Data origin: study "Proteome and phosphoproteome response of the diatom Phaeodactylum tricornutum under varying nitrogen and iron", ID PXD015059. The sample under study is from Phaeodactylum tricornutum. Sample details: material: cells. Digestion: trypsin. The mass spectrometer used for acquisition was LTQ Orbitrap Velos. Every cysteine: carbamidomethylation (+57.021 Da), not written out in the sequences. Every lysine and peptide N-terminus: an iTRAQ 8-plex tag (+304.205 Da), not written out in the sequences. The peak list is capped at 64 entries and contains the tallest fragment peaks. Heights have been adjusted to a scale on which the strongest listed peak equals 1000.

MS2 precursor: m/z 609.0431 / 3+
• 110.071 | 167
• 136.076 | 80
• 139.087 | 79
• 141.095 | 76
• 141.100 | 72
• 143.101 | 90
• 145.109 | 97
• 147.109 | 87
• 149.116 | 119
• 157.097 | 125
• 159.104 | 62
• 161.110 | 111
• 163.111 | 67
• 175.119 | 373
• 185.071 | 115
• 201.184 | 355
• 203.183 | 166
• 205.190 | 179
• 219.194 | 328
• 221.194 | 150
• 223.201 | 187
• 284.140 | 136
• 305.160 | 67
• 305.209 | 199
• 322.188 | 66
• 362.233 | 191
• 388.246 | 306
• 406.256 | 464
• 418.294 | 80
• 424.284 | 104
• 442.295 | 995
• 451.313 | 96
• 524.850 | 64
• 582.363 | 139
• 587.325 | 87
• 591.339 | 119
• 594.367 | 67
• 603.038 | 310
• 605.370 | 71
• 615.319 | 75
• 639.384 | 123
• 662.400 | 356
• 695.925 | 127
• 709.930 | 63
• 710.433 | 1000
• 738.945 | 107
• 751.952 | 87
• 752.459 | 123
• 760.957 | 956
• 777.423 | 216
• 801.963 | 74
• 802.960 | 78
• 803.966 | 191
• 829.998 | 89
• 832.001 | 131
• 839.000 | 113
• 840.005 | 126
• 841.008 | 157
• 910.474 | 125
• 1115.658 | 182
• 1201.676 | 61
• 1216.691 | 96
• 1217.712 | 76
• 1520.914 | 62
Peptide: TPLKDNLLFR
Match probability: 99%
Competing matches: none in contention
Mass error: -0.4 ppm | Share of listed intensity explained: 32% | Backbone bonds with an ion: 8 of 9 | Source protein: Uncharacterized protein (PTTT1_LOCUS33104, A0A8J9SAY8) | Location: 138-147
Assigned peaks: y1 (175.119); y2 (322.188); y5 (662.400); y6 (777.423); y7++ (605.370); y9++ (710.433); b1 (406.256); b4++ (524.850); b5++ (582.363); b6++ (639.384); b7++ (695.925); b8++ (752.459); y2-NH3 (305.160); precursor-H2O+++ (603.038); intact tag (305.209)